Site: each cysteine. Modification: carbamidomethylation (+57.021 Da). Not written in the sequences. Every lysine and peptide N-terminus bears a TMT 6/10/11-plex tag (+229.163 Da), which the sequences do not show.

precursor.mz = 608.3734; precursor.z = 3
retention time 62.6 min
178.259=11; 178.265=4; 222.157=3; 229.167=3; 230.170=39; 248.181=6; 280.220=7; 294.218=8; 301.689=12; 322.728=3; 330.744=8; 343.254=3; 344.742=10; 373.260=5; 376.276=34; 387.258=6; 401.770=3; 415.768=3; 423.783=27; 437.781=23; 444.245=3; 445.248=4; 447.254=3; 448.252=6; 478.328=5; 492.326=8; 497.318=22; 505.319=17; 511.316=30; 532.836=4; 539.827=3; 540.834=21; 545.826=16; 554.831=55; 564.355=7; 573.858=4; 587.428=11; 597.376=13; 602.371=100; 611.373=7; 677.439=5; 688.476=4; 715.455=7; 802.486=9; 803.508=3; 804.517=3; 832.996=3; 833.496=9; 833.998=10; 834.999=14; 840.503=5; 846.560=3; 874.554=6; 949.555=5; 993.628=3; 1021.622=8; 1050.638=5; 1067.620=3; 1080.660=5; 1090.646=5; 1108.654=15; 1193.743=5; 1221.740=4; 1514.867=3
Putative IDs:
#1 KTWFSIPEK [high]
Modifications: only the fixed ones; Chemical formula: C79[13C]12H142N15[15N]3O20; Calculated monoisotopic mass: 1822.0961 Da; Precursor mass error: +1.2 ppm; Matched intensity: 63%; Bonds covered: 8 of 8; Protein match: Dihydrofolate reductase (DHFR, Q2MH30); Species: Cricetulus griseus; Measured neutral mass: 1822.098 Da
Annotation: y3 (602.371) | b5++ (554.831) | whole tag (230.170) | y1 (376.276) | b4++ (511.316) | b3++ (437.781) | y2 (505.319) | b5-H2O++ (545.826) | b5 (1108.654) | y3++ (301.689) | b1 (587.428) | b2++ (344.742) | y5 (802.486) | b1++ (294.218) | b4 (1021.622) | y4 (715.455) | b6++ (611.373) | b3 (874.554) | b5-H2O (1090.646) | a6 (1193.743) | y6 (949.555) | a5 (1080.660) | b6 (1221.740) | internal FSIP (445.248) | b2 (688.476) | a4 (993.628) | a3 (846.560)

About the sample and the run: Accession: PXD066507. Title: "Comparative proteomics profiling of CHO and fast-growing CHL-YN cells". The material is from Cricetulus griseus. Conditions of this sample: tmt channels: CHO-K1-IgG cells, CHL-YN-IgG cells, lung tissue (triplicates); fraction: 23. Proteolysis: trypsin. MS/MS on Orbitrap Fusion Lumos, fragmentation by HCD.